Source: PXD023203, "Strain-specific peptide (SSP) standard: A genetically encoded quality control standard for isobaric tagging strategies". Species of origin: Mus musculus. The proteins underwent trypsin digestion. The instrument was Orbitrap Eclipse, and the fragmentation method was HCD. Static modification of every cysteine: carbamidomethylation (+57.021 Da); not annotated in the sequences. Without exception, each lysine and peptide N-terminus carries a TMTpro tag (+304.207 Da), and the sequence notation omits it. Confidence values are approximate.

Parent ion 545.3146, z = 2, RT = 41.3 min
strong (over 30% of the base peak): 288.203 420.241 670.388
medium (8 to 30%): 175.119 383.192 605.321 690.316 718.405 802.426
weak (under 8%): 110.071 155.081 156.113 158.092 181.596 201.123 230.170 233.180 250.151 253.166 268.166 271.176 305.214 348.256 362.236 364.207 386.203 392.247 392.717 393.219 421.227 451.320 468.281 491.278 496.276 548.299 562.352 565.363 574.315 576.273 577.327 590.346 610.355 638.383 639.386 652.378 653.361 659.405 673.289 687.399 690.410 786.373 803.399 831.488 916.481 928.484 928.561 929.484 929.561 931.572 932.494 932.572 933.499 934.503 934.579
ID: DPGLDLR, 95%
Molecular formula: C41[13C]7H81N11[15N]2O15 | Monoisotopic mass: 1088.6151 Da | Precursor mass error: -0.4 ppm | Backbone bonds with an ion: 5 of 6 | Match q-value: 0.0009 | Neutral mass: 1088.615 Da
Peaks accounted for: 670.39: y6; 288.20: y2; 420.24: b1; 802.43: b5; 175.12: y1; 383.19: PGLD internal; 271.18: y2-NH3; 574.32: b3; 653.36: y6-NH3; 158.09: y1-NH3; 305.21: tag ion; 155.08: PG internal; 687.40: b4; 386.20: y3-NH3; 268.17: PGL internal; 652.38: y6-H2O; 659.41: a4; 392.25: a1; 496.28: PGLDL internal